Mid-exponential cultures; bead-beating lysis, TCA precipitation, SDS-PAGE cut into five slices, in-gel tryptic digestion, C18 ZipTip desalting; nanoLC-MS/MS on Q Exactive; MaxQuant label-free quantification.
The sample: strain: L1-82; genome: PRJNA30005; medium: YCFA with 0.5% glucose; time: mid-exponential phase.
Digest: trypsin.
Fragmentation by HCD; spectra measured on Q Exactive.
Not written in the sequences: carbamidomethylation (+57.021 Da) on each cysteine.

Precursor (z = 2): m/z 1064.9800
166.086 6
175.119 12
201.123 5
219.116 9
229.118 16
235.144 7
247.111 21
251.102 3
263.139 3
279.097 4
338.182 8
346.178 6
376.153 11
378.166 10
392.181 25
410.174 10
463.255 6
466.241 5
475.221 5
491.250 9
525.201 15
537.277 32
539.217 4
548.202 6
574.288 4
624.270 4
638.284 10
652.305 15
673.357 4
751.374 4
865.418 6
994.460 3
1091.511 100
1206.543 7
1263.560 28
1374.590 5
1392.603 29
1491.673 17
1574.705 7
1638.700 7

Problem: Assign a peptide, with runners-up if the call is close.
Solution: IDYVM[Oxidation]VEGDPENVDAQYR
Match confidence: 99%
Alternatives: nothing close

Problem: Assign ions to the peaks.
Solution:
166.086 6 n/a
175.119 12 y1
201.123 5 a2
219.116 9 internal VM[Oxidation]-CO
229.118 16 b2
235.144 7 internal YV-CO
247.111 21 internal VM[Oxidation]
251.102 3 internal DY-CO
263.139 3 internal YV
279.097 4 internal DY
338.182 8 y2
346.178 6 internal VM[Oxidation]V
376.153 11 internal M[Oxidation]VE
378.166 10 internal DYV
392.181 25 b3
410.174 10 internal YVM[Oxidation]
463.255 6 a4
466.241 5 y3
475.221 5 internal VM[Oxidation]VE
491.250 9 b4
525.201 15 internal DYVM[Oxidation]
537.277 32 y4
539.217 4 n/a
548.202 6 n/a
574.288 4 b5-CH4SO
624.270 4 n/a
638.284 10 b5
652.305 15 y5
673.357 4 b6-CH4SO
751.374 4 y6
865.418 6 y7
994.460 3 y8
1091.511 100 y9
1206.543 7 y10
1263.560 28 y11
1374.590 5 y12-H2O
1392.603 29 y12
1491.673 17 y13
1574.705 7 y14-CH4SO
1638.700 7 y14

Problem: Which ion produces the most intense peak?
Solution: That's y9 at m/z 1091.511, in other words the last 9 residues (PENVDAQYR), charge 1+.

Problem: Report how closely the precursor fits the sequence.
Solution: Theoretical m/z 1064.9782; mass error +1.7 ppm.

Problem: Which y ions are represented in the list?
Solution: y1, y2, y3, y4, y5, y6, y7, y8, y9, y10, y11, y12, y13 and y14.